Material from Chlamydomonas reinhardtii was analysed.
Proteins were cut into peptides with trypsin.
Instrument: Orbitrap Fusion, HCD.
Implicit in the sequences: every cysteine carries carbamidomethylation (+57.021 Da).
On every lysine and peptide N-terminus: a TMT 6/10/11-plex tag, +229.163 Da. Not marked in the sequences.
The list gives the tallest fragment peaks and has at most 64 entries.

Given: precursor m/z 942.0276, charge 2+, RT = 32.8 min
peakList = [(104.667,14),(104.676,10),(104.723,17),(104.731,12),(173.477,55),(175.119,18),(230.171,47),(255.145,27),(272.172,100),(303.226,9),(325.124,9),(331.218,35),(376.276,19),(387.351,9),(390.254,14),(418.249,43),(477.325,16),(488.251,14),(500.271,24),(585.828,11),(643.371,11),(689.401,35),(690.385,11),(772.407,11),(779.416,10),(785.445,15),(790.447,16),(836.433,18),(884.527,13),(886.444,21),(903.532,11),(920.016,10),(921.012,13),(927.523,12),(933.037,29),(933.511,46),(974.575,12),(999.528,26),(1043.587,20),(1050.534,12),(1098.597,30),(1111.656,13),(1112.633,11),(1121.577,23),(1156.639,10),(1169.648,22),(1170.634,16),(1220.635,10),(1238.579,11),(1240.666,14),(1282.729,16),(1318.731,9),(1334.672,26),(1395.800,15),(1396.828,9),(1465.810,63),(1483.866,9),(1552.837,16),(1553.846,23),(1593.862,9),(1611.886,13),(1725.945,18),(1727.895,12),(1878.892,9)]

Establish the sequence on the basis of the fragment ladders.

Converting the precursor at m/z 942.0276 (2+) to neutral mass gives 1882.041 Da.

Take water plus a proton (19.018) as the start and read the y series from the C-terminus:
y1 175.119: +156.101 = R
y2 272.172: +97.053 = P
y4 488.251: +216.079 = a gap that may be D + T, or E + S (this step gives no order)
y(n) 785.445: +297.194 = a gap that this step does not resolve
y(n) 884.527: +99.082 = V
y(n) 1111.656: +227.129 = a gap that may be A + R, or L/I + N, or Q + V (this step gives no order)
y(n) 1465.810: +354.154 = a gap that this step does not resolve
y(n) 1552.837: +87.027 = S
Remainder from the last y ion to MH+: 330.21 = T with the terminal +229.16

b fragments, read from the N-terminus, starting with one proton (1.007):
b1 331.218: +330.211 = T with the terminal +229.16
b2 418.249: +87.031 = S
b4 643.371: +225.122 = a gap that may be P + Q (this step gives no order)
b5 772.407: +129.036 = E
b6 886.444: +114.037 = N
b7 999.528: +113.084 = L/I
b8 1098.597: +99.069 = V
b9 1169.648: +71.051 = A
b10 1282.729: +113.081 = L/I
b11 1395.800: +113.071 = L/I
b13 1611.886: +216.086 = a gap that may be D + T, or E + S (this step gives no order)
Taking water and the last b ion from MH+ leaves 253.15 = a gap that may be P + R (this step gives no order)

That gives TS(225.122 Da)ENLVALL(216.086 Da)PR; these steps do not settle the rest. Any L could be I.

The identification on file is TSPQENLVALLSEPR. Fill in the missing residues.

PQ weighs 225.111, for the gap of 225.122.
SE weighs 216.075, for the gap of 216.086.
Total: 1882.036 Da calculated, 1882.041 Da from the precursor.

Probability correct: 99%
Annotated peaks:
* 175.119 = y1
* 272.172 = y2
* 488.251 = y4
* 785.445 = y7
* 884.527 = y8
* 1111.656 = y10
* 1240.666 = y11
* 1465.810 = y13
* 1552.837 = y14
* 331.218 = b1
* 418.249 = b2
* 643.371 = b4
* 772.407 = b5
* 886.444 = b6
* 999.528 = b7
* 1098.597 = b8
* 1169.648 = b9
* 1282.729 = b10
* 1395.800 = b11
* 1611.886 = b13
* 255.145 = y2-NH3
* 1593.862 = b13-H2O
* 303.226 = a1
* 390.254 = a2
* 933.037 = p-H2O++
* 933.511 = p-NH3++
* 230.171 = cleaved tag
* 1553.846 = y14 iso1